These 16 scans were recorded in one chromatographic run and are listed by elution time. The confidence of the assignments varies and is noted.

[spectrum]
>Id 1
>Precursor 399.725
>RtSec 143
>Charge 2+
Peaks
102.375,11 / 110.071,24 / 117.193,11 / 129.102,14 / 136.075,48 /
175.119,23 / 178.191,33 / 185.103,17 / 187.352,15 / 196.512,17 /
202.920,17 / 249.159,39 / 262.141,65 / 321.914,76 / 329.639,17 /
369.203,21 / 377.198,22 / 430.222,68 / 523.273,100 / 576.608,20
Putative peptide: unidentified
Precursor neutral mass: 797.435 Da

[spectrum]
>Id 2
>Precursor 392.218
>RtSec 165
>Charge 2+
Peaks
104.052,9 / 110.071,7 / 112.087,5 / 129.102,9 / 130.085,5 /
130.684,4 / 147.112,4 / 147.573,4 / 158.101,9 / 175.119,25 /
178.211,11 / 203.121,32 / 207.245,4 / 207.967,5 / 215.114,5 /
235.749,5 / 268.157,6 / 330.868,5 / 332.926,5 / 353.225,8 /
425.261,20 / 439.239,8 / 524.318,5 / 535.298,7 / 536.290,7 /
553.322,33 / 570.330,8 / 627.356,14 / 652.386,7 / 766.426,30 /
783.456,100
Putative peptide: unidentified
Precursor neutral mass: 782.421 Da

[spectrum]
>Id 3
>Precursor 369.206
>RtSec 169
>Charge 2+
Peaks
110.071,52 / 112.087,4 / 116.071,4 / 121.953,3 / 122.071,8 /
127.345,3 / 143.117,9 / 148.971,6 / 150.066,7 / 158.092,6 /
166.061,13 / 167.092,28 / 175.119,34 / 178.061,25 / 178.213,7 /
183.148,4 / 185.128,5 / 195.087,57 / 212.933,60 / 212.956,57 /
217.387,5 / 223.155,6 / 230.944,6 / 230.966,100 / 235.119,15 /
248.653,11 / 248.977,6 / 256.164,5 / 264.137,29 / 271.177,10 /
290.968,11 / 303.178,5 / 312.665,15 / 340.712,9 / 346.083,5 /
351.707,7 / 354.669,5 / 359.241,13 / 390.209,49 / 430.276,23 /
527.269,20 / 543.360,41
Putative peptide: none found
Precursor neutral mass: 736.397 Da

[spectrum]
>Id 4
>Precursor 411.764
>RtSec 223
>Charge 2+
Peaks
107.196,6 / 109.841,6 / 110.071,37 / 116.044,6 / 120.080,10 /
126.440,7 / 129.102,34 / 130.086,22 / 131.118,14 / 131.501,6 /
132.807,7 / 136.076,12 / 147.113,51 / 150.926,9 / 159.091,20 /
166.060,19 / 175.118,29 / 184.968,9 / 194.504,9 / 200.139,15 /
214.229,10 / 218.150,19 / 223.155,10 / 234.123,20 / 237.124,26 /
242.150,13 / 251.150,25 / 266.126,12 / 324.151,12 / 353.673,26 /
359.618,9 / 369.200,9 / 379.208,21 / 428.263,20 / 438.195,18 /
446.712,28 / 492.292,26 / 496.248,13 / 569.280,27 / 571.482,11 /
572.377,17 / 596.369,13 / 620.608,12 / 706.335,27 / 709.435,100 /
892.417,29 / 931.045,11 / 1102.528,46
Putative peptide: not identified
Precursor neutral mass: 821.513 Da

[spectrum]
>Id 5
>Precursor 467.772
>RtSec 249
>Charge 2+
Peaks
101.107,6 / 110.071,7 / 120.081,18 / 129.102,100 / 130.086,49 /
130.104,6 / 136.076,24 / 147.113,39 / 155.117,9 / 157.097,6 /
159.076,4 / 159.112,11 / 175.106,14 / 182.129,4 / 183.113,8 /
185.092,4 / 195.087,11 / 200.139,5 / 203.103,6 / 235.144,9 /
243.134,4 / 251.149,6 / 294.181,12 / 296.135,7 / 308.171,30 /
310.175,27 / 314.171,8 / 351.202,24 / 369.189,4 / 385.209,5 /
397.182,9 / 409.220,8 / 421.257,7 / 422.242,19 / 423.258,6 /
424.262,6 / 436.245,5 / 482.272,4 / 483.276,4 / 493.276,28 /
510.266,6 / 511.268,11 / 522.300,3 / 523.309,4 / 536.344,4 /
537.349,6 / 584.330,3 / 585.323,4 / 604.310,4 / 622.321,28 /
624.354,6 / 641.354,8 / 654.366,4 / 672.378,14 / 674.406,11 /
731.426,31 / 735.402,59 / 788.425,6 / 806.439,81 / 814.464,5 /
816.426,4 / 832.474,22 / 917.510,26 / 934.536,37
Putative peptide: KAINDVFK
Match confidence: tentative, 50%
Precursor neutral mass: 933.529 Da
Peak assignments: 129.10: y1-H2O; 806.44: y7; 735.40: y6; 130.09: y1-NH3; 147.11: y1; 934.54: precursor; 622.32: y5; 120.08: Imm-F; 294.18: y2; 183.11: b2-NH3; 641.35: b6; 788.43: b7; 130.10: y1-H2O isotope; 101.11: a1; 200.14: b2; 604.31: y5-H2O; 182.13: b2-H2O

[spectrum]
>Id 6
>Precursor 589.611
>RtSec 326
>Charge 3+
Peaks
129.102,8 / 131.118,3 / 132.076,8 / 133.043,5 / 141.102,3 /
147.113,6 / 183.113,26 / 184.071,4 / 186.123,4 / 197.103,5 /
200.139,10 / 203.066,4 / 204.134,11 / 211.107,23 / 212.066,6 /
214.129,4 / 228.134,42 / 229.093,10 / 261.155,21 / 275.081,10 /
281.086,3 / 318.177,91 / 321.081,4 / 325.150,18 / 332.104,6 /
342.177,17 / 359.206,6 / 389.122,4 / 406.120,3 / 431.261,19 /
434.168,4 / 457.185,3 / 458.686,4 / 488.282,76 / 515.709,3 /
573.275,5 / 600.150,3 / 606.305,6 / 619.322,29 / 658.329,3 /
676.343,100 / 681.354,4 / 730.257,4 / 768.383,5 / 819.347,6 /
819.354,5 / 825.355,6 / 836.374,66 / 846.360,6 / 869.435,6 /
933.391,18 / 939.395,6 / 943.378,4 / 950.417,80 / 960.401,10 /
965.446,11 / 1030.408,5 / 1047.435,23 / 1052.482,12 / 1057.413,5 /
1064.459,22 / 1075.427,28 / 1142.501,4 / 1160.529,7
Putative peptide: unidentified
Precursor neutral mass: 1765.811 Da

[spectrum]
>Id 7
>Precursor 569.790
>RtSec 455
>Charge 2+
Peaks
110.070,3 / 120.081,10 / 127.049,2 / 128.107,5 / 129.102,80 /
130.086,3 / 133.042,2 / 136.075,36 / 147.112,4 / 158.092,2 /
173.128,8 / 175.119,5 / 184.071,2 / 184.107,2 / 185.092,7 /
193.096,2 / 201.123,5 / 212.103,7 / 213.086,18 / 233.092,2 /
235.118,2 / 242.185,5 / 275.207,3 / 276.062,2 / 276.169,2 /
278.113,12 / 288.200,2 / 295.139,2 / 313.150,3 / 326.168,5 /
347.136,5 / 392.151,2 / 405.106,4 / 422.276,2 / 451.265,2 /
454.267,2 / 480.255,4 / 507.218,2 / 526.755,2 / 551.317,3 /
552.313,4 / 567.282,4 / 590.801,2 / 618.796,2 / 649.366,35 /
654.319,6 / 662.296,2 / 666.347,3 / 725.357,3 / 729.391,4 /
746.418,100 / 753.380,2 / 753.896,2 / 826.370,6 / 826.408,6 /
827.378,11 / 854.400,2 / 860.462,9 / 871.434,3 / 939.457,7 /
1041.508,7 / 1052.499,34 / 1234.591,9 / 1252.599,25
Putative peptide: unidentified
Precursor neutral mass: 1137.565 Da

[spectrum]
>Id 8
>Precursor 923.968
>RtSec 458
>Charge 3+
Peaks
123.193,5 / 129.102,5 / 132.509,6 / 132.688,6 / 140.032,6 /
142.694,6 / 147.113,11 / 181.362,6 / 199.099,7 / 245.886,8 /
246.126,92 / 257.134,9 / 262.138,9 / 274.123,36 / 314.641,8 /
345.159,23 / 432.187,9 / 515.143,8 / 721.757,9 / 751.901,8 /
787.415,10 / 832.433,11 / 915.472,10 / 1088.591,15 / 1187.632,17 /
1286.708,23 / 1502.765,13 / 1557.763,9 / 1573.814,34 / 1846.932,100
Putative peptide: no peptide assigned
Precursor neutral mass: 2768.882 Da

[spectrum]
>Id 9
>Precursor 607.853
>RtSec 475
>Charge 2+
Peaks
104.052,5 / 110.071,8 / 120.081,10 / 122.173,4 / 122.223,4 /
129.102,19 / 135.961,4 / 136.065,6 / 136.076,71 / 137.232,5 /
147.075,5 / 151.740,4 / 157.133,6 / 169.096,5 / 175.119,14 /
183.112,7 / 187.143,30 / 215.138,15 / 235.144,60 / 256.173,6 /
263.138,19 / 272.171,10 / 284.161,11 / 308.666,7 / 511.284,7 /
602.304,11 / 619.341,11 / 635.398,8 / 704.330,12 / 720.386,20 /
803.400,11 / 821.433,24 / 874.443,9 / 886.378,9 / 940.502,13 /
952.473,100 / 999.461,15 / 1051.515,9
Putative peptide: no reliable match
Precursor neutral mass: 1213.691 Da

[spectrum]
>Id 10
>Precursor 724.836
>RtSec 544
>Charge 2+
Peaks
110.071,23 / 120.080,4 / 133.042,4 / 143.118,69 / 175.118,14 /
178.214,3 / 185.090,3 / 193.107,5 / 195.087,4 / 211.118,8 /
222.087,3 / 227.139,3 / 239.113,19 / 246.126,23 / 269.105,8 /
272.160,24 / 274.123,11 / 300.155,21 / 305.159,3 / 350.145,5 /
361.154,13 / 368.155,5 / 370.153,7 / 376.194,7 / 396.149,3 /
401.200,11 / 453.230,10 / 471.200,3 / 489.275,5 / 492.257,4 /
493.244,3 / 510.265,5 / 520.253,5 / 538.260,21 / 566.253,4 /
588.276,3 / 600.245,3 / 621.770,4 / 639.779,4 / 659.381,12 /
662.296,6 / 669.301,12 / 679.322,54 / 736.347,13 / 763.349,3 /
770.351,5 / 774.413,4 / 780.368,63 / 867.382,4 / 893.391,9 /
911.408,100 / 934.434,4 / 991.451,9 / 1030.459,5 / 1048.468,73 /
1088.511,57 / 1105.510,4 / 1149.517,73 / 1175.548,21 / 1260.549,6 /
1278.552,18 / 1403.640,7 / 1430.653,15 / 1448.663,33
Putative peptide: C[+57.0215]LSPGC[+57.0215]DGILGSGR
Match confidence: firm, 99%
Mods: carbamidomethylation on C1 and carbamidomethylation on C6
Precursor neutral mass: 1447.657 Da
Peak assignments: 1088.51: y11; 1448.66: precursor; 246.13: a2; 1175.55: y12; 175.12: y1; 361.15: b3; 659.38: y7; 274.12: b2; 991.45: y10; 376.19: y4; 489.28: y5; 133.04: a1; 774.41: y8; 934.43: y9; 588.28: y12^2

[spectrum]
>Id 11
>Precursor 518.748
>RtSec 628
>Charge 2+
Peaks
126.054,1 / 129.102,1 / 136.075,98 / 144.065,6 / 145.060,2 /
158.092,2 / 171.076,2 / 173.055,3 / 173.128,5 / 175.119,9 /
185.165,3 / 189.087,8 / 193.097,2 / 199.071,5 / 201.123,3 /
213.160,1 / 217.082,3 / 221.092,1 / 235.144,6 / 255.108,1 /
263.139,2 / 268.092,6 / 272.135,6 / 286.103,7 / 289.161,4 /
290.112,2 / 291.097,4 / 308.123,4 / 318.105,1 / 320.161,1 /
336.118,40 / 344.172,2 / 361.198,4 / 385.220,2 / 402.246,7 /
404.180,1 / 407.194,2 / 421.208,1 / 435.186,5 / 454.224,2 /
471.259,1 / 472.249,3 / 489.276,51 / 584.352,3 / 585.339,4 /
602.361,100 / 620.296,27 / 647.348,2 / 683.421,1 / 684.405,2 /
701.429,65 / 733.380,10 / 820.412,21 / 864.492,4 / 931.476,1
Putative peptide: DTSIMQWR
Match confidence: good, 85%
Mods: none
Precursor neutral mass: 1035.481 Da
Peak assignments: 620.30: y4; 820.41: y6; 733.38: y5; 175.12: y1; 189.09: a2; 286.10: b3-H2O; 199.07: b2-H2O; 361.20: y2; 217.08: b2; 344.17: y2-NH3; 158.09: y1-NH3

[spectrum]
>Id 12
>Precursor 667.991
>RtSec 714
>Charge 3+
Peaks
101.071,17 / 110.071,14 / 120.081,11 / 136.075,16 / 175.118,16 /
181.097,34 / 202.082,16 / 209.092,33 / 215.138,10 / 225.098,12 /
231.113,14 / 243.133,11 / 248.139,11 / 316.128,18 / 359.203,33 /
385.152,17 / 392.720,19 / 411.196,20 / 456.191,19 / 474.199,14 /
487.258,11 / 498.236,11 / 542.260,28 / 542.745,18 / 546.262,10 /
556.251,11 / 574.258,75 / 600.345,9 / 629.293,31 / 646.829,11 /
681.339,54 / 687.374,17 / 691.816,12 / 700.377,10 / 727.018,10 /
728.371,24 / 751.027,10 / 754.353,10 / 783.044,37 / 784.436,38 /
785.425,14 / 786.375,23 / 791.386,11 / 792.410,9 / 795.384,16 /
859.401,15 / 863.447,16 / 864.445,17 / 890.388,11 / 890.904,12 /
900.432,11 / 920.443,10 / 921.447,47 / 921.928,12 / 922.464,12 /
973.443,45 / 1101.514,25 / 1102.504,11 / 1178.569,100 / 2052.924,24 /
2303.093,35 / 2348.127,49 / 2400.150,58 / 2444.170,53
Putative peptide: no reliable match
Precursor neutral mass: 2000.951 Da

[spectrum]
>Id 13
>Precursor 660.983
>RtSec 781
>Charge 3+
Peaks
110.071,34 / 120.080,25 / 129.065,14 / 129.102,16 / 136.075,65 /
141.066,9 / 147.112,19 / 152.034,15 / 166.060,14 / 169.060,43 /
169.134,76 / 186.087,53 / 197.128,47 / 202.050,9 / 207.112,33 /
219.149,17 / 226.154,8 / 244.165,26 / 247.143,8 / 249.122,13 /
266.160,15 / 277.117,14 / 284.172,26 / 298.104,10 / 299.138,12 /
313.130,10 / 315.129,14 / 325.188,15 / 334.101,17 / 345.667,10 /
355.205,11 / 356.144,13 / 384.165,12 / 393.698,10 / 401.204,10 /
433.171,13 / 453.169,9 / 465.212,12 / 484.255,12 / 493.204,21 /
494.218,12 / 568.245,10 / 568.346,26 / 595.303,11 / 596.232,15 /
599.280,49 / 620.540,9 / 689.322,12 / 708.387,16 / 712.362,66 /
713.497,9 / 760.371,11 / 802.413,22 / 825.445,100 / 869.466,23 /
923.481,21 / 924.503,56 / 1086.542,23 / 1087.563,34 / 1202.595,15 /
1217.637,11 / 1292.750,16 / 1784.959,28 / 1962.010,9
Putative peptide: no peptide assigned
Precursor neutral mass: 1979.927 Da

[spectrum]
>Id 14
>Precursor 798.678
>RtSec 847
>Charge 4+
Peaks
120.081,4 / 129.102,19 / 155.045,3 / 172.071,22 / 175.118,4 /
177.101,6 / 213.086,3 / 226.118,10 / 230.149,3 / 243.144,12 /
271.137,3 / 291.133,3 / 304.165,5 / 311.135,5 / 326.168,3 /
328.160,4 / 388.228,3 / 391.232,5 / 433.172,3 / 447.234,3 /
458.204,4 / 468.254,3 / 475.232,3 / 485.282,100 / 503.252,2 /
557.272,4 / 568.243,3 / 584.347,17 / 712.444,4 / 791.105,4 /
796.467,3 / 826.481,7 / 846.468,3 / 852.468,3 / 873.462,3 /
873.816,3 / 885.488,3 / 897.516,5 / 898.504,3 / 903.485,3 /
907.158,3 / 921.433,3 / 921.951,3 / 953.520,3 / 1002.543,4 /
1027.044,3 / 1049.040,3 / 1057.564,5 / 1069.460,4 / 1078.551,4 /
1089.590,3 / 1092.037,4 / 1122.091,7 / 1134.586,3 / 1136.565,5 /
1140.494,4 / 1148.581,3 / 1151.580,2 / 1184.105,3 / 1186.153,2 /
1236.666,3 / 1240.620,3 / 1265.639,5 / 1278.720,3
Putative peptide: no peptide assigned
Precursor neutral mass: 3190.683 Da

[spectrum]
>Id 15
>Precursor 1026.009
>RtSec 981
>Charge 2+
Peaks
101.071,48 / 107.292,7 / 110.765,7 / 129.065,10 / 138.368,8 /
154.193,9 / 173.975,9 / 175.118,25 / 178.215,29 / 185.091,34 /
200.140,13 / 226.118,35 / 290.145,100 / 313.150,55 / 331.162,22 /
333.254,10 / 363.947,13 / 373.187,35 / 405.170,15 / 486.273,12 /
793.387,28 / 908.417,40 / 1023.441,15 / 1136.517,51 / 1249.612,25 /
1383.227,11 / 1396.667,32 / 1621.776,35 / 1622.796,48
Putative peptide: none found
Precursor neutral mass: 2050.003 Da

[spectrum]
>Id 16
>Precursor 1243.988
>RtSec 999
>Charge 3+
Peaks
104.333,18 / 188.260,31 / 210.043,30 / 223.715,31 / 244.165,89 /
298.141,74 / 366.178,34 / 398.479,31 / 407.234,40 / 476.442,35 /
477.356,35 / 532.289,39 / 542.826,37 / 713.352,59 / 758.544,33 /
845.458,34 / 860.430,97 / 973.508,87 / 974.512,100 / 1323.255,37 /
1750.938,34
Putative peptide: EHVLAYFLPEAPAELLQIFDEAALEVVLAMYPK
Match confidence: tentative, 60%
Precursor neutral mass: 3728.942 Da
Peak assignments: 974.51: b8 isotope; 860.43: b7; 244.17: y2; 973.51: b8; 298.14: internal-PEA; 713.35: b6; 407.23: y3; 532.29: b5-H2O; 366.18: b3

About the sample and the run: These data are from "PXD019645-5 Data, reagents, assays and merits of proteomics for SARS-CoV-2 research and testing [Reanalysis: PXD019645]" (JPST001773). Deep-scale proteomes of cell line models used in SARS-CoV-2 research (Calu-3, Caco-2, ACE2-transfected A549, Vero E6) and proteome changes upon viral infection of Vero E6 cells, reanalysed here. Cleavage enzyme: trypsin. For these measurements the instrument was Orbitrap Fusion Lumos.